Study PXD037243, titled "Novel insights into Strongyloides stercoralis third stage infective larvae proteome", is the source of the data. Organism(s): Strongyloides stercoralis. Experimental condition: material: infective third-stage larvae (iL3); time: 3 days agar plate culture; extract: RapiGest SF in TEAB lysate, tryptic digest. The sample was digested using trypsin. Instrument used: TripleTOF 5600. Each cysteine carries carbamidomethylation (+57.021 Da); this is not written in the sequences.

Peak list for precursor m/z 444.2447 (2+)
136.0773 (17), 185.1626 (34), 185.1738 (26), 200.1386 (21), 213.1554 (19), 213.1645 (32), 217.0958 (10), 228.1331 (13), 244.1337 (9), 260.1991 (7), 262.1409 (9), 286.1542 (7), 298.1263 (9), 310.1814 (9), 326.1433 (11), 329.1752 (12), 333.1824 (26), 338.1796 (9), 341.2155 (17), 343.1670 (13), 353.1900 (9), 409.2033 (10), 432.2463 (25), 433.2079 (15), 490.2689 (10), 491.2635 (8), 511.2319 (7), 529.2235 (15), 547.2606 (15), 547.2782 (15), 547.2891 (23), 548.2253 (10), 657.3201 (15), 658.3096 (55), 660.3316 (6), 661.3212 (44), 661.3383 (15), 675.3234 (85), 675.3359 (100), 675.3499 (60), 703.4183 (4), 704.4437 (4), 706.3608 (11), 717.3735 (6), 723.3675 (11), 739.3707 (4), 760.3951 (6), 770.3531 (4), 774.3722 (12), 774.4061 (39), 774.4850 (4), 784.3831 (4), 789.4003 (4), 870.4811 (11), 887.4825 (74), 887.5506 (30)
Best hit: LVQDVADK
Confidence: confident, 99%
Formula: C38H66N10O14
Matched intensity: 36%
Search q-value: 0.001
Neutral mass: 886.475 Da
Fragment assignments:
| m/z | ion |
|---|---|
| 185.1626 | a2 |
| 213.1645 | b2 |
| 244.1337 | y2-H2O |
| 262.1409 | y2 |
| 333.1824 | y3 |
| 341.2155 | b3 |
| 432.2463 | y4 |
| 547.2782 | y5 |
| 657.3201 | y6-H2O |
| 658.3096 | y6-NH3 |
| 675.3359 | y6 |
| 723.3675 | b7-H2O |
| 774.4061 | y7 |